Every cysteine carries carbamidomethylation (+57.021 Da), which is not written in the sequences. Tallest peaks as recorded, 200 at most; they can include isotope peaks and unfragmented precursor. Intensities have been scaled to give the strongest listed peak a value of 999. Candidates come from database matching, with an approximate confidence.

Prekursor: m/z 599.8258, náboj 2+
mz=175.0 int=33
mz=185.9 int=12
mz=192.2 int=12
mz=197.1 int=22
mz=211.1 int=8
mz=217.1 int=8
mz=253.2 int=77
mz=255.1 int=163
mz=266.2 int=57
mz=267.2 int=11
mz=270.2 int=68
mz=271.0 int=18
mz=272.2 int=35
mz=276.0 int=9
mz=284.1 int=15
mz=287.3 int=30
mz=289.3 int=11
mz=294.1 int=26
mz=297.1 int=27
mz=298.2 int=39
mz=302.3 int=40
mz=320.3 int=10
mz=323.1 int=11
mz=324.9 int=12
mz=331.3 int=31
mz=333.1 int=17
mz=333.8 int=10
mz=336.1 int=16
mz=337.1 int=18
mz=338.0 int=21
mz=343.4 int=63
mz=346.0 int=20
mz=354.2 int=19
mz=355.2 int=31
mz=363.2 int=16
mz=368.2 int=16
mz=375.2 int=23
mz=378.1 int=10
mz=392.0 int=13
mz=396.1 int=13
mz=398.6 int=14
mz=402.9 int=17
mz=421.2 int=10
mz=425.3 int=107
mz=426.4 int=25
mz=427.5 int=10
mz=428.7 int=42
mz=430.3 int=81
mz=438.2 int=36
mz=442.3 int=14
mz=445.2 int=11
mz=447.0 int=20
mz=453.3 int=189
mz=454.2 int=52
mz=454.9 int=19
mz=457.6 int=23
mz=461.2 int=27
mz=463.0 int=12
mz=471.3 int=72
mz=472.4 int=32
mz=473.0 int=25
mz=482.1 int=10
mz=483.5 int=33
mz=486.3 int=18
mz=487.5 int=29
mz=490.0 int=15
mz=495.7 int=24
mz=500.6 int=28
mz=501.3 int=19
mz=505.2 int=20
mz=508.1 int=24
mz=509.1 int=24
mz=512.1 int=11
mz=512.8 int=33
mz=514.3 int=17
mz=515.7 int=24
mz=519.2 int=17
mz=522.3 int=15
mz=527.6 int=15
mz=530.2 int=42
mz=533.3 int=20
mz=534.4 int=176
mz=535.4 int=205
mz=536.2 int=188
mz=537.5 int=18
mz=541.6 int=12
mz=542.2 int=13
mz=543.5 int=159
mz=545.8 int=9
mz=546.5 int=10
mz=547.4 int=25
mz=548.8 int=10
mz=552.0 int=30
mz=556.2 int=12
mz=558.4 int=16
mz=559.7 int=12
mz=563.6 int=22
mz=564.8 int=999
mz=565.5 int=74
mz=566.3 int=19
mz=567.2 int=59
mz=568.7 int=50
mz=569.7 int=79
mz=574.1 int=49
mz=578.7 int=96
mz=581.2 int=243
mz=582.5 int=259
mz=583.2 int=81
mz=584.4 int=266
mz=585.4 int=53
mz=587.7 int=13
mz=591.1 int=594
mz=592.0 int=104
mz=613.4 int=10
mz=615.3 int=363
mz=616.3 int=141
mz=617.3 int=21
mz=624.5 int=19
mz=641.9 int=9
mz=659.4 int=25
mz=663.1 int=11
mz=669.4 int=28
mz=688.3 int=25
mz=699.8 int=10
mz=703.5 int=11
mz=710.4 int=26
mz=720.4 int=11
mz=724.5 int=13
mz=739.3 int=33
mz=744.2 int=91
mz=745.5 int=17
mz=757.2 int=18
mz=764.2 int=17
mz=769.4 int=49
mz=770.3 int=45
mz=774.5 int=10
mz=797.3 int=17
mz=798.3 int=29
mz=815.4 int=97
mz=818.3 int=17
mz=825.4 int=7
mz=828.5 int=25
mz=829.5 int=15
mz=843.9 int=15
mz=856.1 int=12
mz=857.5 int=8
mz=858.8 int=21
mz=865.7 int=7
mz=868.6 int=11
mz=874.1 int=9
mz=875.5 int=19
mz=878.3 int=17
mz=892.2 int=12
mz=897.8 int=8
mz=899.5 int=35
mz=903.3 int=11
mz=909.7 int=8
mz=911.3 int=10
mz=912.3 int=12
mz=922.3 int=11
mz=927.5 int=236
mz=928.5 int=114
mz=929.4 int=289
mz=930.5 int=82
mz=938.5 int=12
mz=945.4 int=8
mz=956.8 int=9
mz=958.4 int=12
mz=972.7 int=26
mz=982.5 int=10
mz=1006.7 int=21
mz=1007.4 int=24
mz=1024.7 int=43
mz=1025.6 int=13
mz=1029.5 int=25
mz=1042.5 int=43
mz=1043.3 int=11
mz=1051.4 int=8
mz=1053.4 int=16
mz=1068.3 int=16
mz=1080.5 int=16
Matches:
#1 LRNAEGQSAPR (prob. 99%)
Modified residues: none
Elemental formula: C48H83N19O17
Precursor neutral mass: 1197.637 Da
Peaks accounted for:
mz,ion
272.2,y2
430.3,y4
615.3,y6
744.2,y7
815.4,y8
929.4,y9
543.5,y10^2+
270.2,b2
584.4,b5
769.4,b7
927.5,b9
1024.7,b10
255.1,y2-NH3
534.4,y10-H2O^2+
253.2,b2-NH3
438.2,b4-NH3
567.2,b5-NH3
828.5,a8
899.5,a9
591.1,p-H2O^2+
585.4,b5 M+1
616.3,y6 M+1
928.5,b9 M+1
930.5,y9 M+1
1025.6,b10 M+1

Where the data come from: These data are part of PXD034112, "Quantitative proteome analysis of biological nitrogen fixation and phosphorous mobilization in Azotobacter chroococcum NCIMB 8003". The digesting enzyme was trypsin. These are CID spectra acquired on Orbitrap Fusion. MS2 resolution: low (0.5 m/z tolerance).